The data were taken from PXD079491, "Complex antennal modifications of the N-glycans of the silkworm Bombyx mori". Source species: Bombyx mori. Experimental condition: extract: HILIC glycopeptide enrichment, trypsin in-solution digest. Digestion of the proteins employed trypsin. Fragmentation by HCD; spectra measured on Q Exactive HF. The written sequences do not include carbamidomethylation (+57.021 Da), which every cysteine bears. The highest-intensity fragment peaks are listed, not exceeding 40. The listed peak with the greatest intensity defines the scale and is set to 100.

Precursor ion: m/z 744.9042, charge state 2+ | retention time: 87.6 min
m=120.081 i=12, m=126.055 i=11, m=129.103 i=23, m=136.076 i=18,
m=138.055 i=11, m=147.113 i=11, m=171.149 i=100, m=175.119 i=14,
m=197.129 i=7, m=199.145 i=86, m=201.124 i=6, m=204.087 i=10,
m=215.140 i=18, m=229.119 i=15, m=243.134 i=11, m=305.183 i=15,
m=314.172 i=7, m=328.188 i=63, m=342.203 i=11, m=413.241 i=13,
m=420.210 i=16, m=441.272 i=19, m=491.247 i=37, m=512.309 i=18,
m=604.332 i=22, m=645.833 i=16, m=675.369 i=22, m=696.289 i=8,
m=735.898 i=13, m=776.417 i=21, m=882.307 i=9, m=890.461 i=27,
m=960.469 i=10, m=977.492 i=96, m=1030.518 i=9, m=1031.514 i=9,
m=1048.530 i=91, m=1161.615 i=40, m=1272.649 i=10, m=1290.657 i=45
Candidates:
1. VVELASNTAIADSAK (confidence 0.99)
PTMs: none; Elemental formula: C63H109N17O24; Calculated monoisotopic mass: 1487.7831 Da; Matched intensity: 90%; Bond coverage: 12 of 14; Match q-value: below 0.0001; Source protein: Protein sleepless (A0A8R1WQX7); Organism: Bombyx mori
What each peak is:
y1+ 147.113
y3+ 305.183
y4+ 420.210
y5+ 491.247
y6+ 604.332
y7+ 675.369
y8+ 776.417
y9+ 890.461
y10+ 977.492
y11+ 1048.530
y12+ 1161.615
y13+ 1290.657
y13++ 645.833
b2+ 199.145
b3+ 328.188
b4+ 441.272
b5+ 512.309
y1-H2O+ 129.103
y2-NH3+ 201.124
y10-NH3+ 960.469
y11-H2O+ 1030.518
y13-H2O+ 1272.649
a2+ 171.149
parent-H2O++ 735.898
internal EL-CO 215.140
internal VE 229.119
internal EL 243.134
internal ELA 314.172
internal VEL 342.203
internal VELA 413.241
y11-H2O+ iso1 1031.514